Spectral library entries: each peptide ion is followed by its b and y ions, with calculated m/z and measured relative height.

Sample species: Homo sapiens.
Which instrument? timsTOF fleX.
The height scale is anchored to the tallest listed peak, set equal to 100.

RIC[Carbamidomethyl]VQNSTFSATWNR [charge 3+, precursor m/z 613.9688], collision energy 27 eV
270.192 <56> "b2"
441.217 <79> "y7 2+"
475.241 <38> "y3"
529.292 <90> "b4"
535.257 <51> "y9 2+"
576.289 <79> "y4"
647.326 <30> "y5"
656.307 <34> "y11 2+"
657.350 <80> "b5"
683.333 <63> "b12 2+"
734.358 <92> "y6"
771.393 <65> "b6"
881.426 <100> "y7"
959.473 <42> "b8"
982.474 <41> "y8"

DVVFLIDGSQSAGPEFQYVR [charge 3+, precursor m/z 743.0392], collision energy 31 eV
314.171 <44> "b3"
437.251 <47> "y3"
461.239 <58> "b4"
469.740 <60> "y7 2+"
498.251 <75> "y8 2+"
565.309 <70> "y4"
574.324 <54> "b5"
641.315 <59> "y11 2+"
684.831 <50> "y12 2+"
687.408 <58> "b6"
712.378 <49> "y5"
713.341 <29> "y13 2+"
770.855 <84> "y14 2+"
802.435 <42> "b7"
827.397 <61> "y15 2+"
841.420 <23> "y6"
859.456 <43> "b8"
883.939 <43> "y16 2+"
938.473 <36> "y7"
946.488 <50> "b9"
957.473 <49> "y17 2+"
995.495 <100> "y8"
1007.007 <47> "y18 2+"
1056.542 <29> "y19 2+"
1066.532 <75> "y9"
1074.547 <27> "b10"
1153.564 <20> "y10"
1161.579 <14> "b11"
1281.622 <16> "y11"
1289.637 <9> "b13"
1425.676 <7> "y13"

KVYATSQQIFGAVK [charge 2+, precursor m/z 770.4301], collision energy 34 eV
374.240 <100> "y4"
391.234 <33> "b3"
462.271 <82> "b4"
521.308 <36> "y5"
563.319 <27> "b5"
634.392 <92> "y6"
650.351 <21> "b6"
762.451 <58> "y7"
778.409 <76> "b7"
890.509 <48> "y8"
977.541 <23> "y9"
1078.589 <59> "y10"
1149.626 <81> "y11"
1166.620 <24> "b10"
1223.642 <46> "b11"
1312.690 <24> "y12"
1411.758 <27> "y13"

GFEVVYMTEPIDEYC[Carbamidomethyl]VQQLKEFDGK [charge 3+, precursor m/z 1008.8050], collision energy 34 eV
433.208 <57> "b4"
532.277 <41> "b5"
695.340 <54> "b6"
826.380 <68> "b7"
927.428 <87> "b8"
984.972 <76> "y16 2+"
1049.494 <79> "y17 2+"
1056.471 <71> "b9"
1100.017 <62> "y18 2+"
1165.538 <100> "y19 2+"
1247.069 <59> "y20 2+"
1296.604 <30> "y21 2+"
1346.138 <78> "y22 2+"

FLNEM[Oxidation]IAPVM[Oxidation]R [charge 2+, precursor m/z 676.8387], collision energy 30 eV
261.160 <24> "b2"
375.203 <60> "b3"
421.223 <29> "y3"
504.245 <25> "b4"
518.276 <100> "y4"
589.313 <22> "y5"
651.281 <41> "b5"
702.397 <33> "y6"
764.365 <56> "b6"
835.402 <81> "b7"
849.432 <54> "y7"
932.455 <35> "b8"
978.475 <35> "y8"
1092.518 <44> "y9"

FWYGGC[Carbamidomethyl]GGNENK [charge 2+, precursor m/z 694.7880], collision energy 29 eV
334.155 <68> "b2"
497.218 <58> "b3"
554.240 <58> "b4"
618.284 <84> "y6"
771.292 <79> "b6"
828.313 <29> "b7"
835.336 <47> "y8"
892.358 <71> "y9"
1055.421 <100> "y10"